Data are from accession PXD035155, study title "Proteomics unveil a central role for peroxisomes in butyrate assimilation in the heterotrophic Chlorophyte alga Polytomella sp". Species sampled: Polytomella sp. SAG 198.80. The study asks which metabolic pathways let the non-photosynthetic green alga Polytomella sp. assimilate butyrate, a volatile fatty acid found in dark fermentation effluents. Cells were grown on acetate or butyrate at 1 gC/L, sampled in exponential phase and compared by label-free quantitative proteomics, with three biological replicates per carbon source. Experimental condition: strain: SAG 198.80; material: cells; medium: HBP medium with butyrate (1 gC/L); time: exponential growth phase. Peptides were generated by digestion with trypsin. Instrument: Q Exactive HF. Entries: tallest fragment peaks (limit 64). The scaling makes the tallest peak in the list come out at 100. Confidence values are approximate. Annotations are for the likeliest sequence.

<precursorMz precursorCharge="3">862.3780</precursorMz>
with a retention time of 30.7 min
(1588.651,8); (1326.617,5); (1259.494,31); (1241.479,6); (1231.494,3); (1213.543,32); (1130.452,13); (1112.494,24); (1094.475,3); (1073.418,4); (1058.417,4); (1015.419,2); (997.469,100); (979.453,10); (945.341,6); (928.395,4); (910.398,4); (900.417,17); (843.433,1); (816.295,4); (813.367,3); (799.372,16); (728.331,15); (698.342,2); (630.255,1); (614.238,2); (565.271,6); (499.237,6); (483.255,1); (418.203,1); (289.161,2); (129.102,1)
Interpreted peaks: 289.16 -> y2+ +NR; 418.20 -> y3+ +E; 565.27 -> y4+ +F; 728.33 -> y5+ +Y; 799.37 -> y6+ +A; 900.42 -> y7+ +T; 997.47 -> y8+ +P; 499.24 -> y8++; 1112.49 -> y9+ +D; 1213.54 -> y10+ +T; 1326.62 -> y11+ +I; 483.26 -> b5+; 698.34 -> b7+ +SQ; 813.37 -> b8+ +D; 928.40 -> b9+ +D; 1015.42 -> b10+ +S; 1130.45 -> b11+ +D; 1259.49 -> b12+ +E; 630.26 -> b12++; 1588.65 -> b15+ +ITD; 979.45 -> y8-H2O+; 1094.48 -> y9-H2O+; 1241.48 -> b12-H2O+; 1231.49 -> a12+; 614.24 -> int(PASQDD)
Rank 1: ADKPASQDDSDEITDPTAYFENR (near certain)
PTMs: none; Molecular formula: C108H161N29O45; Calculated monoisotopic mass: 2584.1201 Da; Error: -3.1 ppm; Bonds covered: 16 of 22; Stretches of unproven order: A1-A5, S6-Q7, N22-R23